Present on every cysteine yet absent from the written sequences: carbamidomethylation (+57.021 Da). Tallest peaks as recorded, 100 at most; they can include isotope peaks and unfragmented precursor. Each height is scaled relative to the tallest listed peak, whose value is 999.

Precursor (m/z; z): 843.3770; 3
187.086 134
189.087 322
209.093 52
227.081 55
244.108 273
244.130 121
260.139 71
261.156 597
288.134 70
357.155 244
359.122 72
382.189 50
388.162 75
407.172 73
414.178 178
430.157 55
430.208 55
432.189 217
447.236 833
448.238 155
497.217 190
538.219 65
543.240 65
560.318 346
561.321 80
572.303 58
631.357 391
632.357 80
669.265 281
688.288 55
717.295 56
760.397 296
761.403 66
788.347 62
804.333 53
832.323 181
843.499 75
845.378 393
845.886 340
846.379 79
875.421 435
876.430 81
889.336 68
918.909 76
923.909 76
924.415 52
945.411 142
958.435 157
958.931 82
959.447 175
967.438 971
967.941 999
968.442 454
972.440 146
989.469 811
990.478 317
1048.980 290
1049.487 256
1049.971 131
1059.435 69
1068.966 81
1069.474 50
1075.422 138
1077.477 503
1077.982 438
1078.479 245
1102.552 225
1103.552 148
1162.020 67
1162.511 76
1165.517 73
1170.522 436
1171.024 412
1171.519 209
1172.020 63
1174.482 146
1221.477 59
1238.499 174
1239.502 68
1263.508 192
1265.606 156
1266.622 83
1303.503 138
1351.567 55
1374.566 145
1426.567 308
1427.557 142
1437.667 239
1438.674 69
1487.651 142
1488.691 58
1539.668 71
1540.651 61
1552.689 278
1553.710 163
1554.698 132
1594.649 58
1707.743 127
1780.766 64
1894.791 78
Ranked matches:
1. STWGYPFHDGDYLNDEALWNK - 99%
Modified residues: none
Monoisotopic mass: 2527.1081 Da
Share of listed intensity explained: 78%
From protein: Transmembrane 4 L6 family member 4 (TM4SF4, P48230)
Residues: 125-145
Residues whose order the peaks leave open: S1-T2, G10-D11, N20-K21
Peak identities:
y16 2+ iso1: 967.941
y16 2+: 967.438
y3: 447.236
y8: 989.469
y2: 261.156
y18 2+: 1077.477
y16 2+ iso2: 968.442
y18 2+ iso1: 1077.982
y19 2+: 1170.522
y7: 875.421
y19 2+ iso1: 1171.024
y14 2+: 845.378
y5: 631.357
y4: 560.318
y14 2+ iso1: 845.886
b2: 189.087
y8 iso1: 990.478
b12: 1426.567
y6: 760.397
y17 2+: 1048.980
int(PFHDGD): 669.265
y13: 1552.689
int(WG): 244.108
y17 2+ iso1: 1049.487
y18 2+ iso2: 1078.479
b3-H2O: 357.155
y12: 1437.667
y9: 1102.552
b4: 432.189
y19 2+ iso2: 1171.519
b11: 1263.508
int(PFHD): 497.217
b4-H2O: 414.178
y10: 1265.606
y3 iso1: 448.238
y9 iso1: 1103.552
y8-NH3: 972.440
y2-NH3: 244.130
y18-NH3 2+: 1068.966
y7 iso1: 876.430
y5 iso1: 632.357
y4 iso1: 561.321
y15 2+: 918.909
int(WGY): 407.172
int(NDE): 359.122
int(TW-CO): 260.139
b13: 1539.668
int(TW): 288.134
y12 iso1: 1438.674
y19-NH3 2+: 1162.020
y6 iso1: 761.403
y19 2+ iso3: 1172.020
int(NDEA): 430.157
y3-NH3: 430.208
int(PFH): 382.189
y18-NH3 2+ iso1: 1069.474

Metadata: Material from Homo sapiens was analysed. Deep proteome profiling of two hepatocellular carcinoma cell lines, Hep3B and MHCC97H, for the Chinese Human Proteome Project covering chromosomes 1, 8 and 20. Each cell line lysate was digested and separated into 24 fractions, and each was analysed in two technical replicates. Sample details: run type: fraction series; strain: Hep3B; material: cells; health: hepatocellular carcinoma; method: Q Exactive, data-dependent LC-MS/MS; fraction: fraction 8. For these spectra the fragmentation method was HCD.